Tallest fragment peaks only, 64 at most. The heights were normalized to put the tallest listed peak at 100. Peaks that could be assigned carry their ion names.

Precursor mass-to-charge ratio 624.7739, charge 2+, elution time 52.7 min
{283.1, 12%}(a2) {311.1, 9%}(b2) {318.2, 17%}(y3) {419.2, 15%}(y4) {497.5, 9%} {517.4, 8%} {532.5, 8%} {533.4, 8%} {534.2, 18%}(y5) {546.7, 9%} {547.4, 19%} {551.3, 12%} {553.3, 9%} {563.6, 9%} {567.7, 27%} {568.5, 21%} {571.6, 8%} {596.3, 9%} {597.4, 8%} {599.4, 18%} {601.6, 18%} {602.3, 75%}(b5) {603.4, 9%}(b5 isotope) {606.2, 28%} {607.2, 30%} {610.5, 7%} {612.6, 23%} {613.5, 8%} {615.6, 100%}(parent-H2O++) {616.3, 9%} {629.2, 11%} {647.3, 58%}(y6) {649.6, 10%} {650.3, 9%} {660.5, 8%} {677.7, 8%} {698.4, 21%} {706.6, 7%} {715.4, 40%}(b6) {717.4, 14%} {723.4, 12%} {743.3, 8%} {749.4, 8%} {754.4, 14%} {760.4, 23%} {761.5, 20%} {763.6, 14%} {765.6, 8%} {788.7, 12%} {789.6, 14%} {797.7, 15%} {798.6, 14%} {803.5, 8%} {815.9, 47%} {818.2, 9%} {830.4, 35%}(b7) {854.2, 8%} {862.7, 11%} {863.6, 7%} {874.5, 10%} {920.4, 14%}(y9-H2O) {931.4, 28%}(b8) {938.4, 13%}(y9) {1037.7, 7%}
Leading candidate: YFAGYIDTPDS 0.99
Modifications: none
Molecular formula: C58H77N11O20
Calculated mass: 1247.5346 Da
Precursor mass error: -1.1 ppm
Intensity explained: 40%
Backbone bonds with an ion: 5 of 10
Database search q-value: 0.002
Cleavage: one end was not made by the enzyme
Order taken from the database: Y1-F2, A3-Y5, P9-S11

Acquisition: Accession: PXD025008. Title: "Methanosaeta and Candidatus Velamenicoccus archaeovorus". The proteins were cleaved with trypsin. Acquisition details: instrument LTQ Orbitrap Velos, fragmentation CID. Low-resolution MS/MS; allow 0.5 m/z on fragment masses.